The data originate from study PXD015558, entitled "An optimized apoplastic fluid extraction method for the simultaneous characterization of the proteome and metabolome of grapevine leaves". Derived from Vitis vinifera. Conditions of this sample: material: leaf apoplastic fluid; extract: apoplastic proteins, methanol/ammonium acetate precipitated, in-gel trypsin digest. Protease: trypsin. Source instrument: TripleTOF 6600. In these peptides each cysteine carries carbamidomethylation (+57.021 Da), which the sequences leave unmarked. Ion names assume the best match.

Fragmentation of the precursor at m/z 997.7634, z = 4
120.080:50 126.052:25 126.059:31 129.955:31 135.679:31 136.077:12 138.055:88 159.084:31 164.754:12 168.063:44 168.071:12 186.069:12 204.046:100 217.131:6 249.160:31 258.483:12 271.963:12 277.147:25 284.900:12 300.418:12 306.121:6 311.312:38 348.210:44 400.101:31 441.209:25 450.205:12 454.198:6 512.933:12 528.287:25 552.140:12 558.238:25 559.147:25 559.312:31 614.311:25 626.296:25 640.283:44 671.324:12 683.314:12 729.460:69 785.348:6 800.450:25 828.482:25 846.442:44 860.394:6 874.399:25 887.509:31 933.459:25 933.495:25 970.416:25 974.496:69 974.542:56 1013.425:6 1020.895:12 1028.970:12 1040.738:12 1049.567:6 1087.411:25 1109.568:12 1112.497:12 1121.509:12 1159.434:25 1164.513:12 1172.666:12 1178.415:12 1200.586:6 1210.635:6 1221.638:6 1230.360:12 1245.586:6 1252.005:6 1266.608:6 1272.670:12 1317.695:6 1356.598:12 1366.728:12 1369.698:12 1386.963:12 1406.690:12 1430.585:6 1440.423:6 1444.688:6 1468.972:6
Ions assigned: 120.080 imm. F; 136.077 imm. Y; 249.160 a2; 277.147 b2; 441.209 internal PSGAQ; 559.312 y5; 800.450 y8; 846.442 b8; 887.509 y9; 933.459 b9; 974.542 y10; 1245.586 b13; 1272.670 y13; 1356.598 b14-17; 1369.698 y14-17; 1444.688 b15
Call: YIAVGNEVSPSGAQAQFVLPAM(+15.99)QNINNAISSAGLGNQIK (prob. 0.90)
Monoisotopic mass: 3987.0160 Da; Error: +2.1 ppm; Cleavages seen: 10 of 38; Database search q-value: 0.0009